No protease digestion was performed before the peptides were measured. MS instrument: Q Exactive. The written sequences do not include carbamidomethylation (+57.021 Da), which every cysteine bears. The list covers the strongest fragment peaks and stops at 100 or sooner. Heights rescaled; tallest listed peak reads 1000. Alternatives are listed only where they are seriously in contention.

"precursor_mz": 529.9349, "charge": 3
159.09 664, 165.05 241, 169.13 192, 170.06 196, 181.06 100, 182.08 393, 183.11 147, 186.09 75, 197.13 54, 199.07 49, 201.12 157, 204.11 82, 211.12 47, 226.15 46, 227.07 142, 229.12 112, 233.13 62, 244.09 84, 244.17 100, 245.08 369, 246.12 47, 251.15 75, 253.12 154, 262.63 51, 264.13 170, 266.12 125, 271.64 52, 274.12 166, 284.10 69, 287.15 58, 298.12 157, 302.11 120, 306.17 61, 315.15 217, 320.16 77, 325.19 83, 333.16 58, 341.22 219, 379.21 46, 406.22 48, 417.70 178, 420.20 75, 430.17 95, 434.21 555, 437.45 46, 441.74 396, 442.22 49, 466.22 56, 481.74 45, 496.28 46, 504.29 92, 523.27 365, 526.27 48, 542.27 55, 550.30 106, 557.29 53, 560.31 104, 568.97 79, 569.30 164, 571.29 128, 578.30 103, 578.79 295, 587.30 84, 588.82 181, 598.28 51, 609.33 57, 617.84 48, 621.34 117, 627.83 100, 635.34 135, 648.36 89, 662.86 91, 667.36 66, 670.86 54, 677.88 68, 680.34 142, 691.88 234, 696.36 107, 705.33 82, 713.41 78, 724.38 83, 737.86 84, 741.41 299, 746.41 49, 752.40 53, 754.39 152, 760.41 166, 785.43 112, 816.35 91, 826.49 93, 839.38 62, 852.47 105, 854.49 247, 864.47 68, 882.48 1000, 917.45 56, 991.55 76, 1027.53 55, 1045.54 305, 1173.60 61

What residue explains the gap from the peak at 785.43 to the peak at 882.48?
The gap is 97.05, which matches proline (P), residue mass 97.05.

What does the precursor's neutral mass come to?
Multiplying (m/z − 1.00728) by 3 gives a neutral mass of 1586.783 Da.

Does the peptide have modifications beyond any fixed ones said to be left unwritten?
The answer is no.

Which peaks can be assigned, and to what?
244.17 y2 +PK
341.22 y3 +P
785.43 y8
882.48 y9 +P
441.74 y9^2
1045.54 y10 +Y
523.27 y10^2
1173.60 y11 +Q
587.30 y11^2
680.34 y12^2 +W
737.86 y13^2 +D
229.12 b2 +LD
226.15 y2-H2O
864.47 y9-H2O
1027.53 y10-H2O
578.30 y11-H2O^2
578.79 y11-NH3^2
201.12 a2
430.17 internal-DWQ
542.27 internal-PGSRGS
159.09 W immonium

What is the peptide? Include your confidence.
LDWQYPGSRGSPPK
Reliability: 0.99
Other candidates: none

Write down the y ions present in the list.
y2, y3, y8, y9, y10, y11, y12 and y13.

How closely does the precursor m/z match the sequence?
m/z (calc) = 529.9353; error = -0.8 ppm.